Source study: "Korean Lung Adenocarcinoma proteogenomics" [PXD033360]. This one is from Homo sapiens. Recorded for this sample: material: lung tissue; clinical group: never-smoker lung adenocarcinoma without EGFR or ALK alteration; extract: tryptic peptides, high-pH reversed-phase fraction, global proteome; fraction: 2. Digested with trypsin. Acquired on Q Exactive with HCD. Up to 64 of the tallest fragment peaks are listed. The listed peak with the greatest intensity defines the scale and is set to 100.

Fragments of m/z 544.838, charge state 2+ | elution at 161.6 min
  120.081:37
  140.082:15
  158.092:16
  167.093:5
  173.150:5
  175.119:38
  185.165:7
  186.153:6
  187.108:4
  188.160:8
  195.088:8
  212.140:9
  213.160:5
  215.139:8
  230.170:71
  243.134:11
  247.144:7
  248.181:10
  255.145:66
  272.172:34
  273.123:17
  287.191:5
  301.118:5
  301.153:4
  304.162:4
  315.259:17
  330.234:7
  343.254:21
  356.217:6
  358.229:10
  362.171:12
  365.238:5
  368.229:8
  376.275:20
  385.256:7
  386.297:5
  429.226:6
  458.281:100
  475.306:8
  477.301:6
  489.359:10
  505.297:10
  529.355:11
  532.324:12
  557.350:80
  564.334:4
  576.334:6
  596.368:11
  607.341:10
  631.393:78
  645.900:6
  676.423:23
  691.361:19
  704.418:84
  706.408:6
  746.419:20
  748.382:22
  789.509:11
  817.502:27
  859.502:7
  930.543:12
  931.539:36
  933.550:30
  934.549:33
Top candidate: (+229.16)-LDVFLPR [high, 99%]
Elemental formula: C49[13C]4H86N11[15N]O12 | Theoretical neutral mass: 1087.6593 Da | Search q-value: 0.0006 | Species: Homo sapiens | Termini: one end was not made by the enzyme | Residues the ladder does not order: none
Assigned peaks: y1 = 175.119 | y2 = 272.172 | y3 = 385.256 | y4 = 532.324 | y5 = 631.393 | y6 = 746.419 | b1 = 343.254 | b2 = 458.281 | b3 = 557.350 | b4 = 704.418 | b5 = 817.502 | y1-NH3 = 158.092 | y2-NH3 = 255.145 | y3-NH3 = 368.229 | a1 = 315.259 | a3 = 529.355 | a4 = 676.423 | a5 = 789.509 | VF internal = 247.144 | DVF internal = 362.171 | F immonium = 120.081 | cleaved tag = 230.170